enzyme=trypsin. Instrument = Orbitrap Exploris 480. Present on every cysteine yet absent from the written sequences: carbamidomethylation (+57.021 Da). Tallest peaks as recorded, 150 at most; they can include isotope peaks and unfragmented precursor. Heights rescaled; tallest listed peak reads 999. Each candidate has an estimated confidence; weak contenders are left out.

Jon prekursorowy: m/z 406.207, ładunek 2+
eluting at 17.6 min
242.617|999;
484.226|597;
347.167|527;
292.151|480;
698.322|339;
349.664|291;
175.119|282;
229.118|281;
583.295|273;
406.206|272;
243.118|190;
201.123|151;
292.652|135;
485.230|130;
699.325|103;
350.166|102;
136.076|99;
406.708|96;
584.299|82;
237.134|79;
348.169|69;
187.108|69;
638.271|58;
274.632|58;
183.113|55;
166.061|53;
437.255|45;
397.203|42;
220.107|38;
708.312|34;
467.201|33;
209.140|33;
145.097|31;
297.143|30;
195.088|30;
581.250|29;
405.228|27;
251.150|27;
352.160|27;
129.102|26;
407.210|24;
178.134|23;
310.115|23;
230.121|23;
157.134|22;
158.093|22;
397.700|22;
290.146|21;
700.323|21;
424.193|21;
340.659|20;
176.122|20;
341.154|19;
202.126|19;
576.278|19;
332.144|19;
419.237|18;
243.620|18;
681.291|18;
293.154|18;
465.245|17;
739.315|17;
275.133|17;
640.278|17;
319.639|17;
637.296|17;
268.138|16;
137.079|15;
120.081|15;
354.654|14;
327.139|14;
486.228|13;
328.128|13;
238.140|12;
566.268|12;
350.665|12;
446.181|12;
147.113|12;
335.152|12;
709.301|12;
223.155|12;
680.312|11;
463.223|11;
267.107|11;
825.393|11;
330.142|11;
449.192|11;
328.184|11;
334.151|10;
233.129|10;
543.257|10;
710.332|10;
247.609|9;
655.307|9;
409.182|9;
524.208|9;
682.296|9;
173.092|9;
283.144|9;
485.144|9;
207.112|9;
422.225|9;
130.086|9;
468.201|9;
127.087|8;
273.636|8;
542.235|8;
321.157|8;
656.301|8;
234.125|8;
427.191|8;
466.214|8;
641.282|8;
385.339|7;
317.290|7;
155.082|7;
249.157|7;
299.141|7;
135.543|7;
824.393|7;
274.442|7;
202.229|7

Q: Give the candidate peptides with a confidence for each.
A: LDVHGDR
Estimated probability: 0.99

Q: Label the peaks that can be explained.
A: y4^2 (242.617); y4 (484.226); y3 (347.167); y5^2 (292.151); y6 (698.322); y6^2 (349.664); y1 (175.119); b2 (229.118); y5 (583.295); p^2 (406.206); y4^2 iso1 (243.118); a2 (201.123); y5^2 iso1 (292.652); y4 iso1 (485.230); y6 iso1 (699.325); y6^2 iso1 (350.166); p^2 iso1 (406.708); y5 iso1 (584.299); int. VH (237.134); y3 iso1 (348.169); p-H2O^2 (397.203); y4-NH3 (467.201); int. VH-CO (209.140); int. HG (195.088); int. DVH (352.160); p^2 iso2 (407.210); int. HGD (310.115); b2 iso1 (230.121); y1-NH3 (158.093); y2 (290.146); y6 iso2 (700.323); y6-H2O^2 (340.659); y1 iso1 (176.122); y6-NH3^2 (341.154); a2 iso1 (202.126); y4^2 iso2 (243.620); y6-NH3 (681.291); y5^2 iso2 (293.154); b4 (465.245); b6 (637.296); int. VH iso1 (238.140); y5-NH3 (566.268); y6^2 iso2 (350.665); y6-H2O (680.312); y3-NH3 (330.142); b3 (328.184); b4^2 (233.129); int. DVHG (409.182); y6-NH3 iso1 (682.296); y5-H2O^2 (283.144); y4-NH3 iso1 (468.201); y4-H2O (466.214)

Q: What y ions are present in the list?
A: y1, y2, y3, y4, y5 and y6.